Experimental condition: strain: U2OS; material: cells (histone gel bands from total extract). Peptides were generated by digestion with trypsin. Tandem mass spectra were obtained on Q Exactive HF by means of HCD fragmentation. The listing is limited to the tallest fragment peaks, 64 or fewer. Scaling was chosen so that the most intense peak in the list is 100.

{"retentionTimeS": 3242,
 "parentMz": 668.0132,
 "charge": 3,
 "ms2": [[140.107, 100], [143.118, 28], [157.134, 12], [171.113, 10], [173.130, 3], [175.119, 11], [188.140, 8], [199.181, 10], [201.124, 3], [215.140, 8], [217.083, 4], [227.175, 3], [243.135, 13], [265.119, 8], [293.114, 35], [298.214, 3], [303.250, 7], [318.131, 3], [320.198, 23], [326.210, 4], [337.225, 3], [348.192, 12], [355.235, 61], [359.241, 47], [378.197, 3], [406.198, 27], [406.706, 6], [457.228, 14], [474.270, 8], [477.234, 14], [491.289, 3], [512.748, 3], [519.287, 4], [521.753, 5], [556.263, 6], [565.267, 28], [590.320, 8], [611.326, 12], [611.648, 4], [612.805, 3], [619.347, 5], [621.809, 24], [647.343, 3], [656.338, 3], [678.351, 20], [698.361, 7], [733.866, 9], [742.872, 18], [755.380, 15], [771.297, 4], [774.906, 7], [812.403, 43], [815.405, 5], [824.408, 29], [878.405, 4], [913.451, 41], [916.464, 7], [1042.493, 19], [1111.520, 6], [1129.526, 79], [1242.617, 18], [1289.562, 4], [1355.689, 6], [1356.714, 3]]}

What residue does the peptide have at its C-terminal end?
Arginine, i.e. R.

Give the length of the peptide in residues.
17 residues in total.

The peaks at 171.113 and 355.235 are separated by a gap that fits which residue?
The spacing of 184.122 matches lysine (K) with propionylation, whose residue mass is 184.121.

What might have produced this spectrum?
GLK[Propionyl]YELISETGGSHDK[Propionyl]R (confidence 0.90)

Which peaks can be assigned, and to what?
143.118 a2
171.113 b2
173.130 int IS-CO
175.119 y1
199.181 int LI-CO
201.124 int IS
215.140 int EL-CO
217.083 int SE
227.175 int LI
243.135 int EL
265.119 int YE-CO
293.114 int YE
298.214 int LK[Propionyl]
318.131 int SET
320.198 int K[Propionyl]Y-CO
337.225 b3-H2O
348.192 int K[Propionyl]Y
355.235 b3
359.241 y2
378.197 y6 2+
406.198 int YEL
406.706 y7 2+
457.228 y8 2+
474.270 y3
477.234 int K[Propionyl]YE
512.748 y9-H2O 2+
521.753 y9 2+
556.263 y10-H2O 2+
565.267 y10 2+
590.320 int LK[Propionyl]YE
611.326 y4
612.805 y11-H2O 2+
619.347 a5
621.809 y11 2+
647.343 b5
678.351 y12 2+
698.361 y5
733.866 y13-H2O 2+
742.872 y13 2+
755.380 y6
812.403 y7
815.405 y14-H2O 2+
824.408 y14 2+
913.451 y8
916.464 y15 2+
1042.493 y9
1111.520 y10-H2O
1129.526 y10
1242.617 y11
1355.689 y12

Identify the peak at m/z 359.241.
The ion y2 accounts for m/z 359.241: the last 2 residues (KR), charge 1+.

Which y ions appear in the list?
y1, y2, y3, y4, y5, y6, y7, y8, y9, y10, y11, y12, y13, y14 and y15.

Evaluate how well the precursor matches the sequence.
From the calculated m/z, 668.0128, an error of +0.5 ppm follows.

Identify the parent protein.
Spermatid perinuclear RNA-binding protein (STRBP, Q96SI9), residues 524 to 540; the same sequence is also encoded elsewhere (other genes: 1).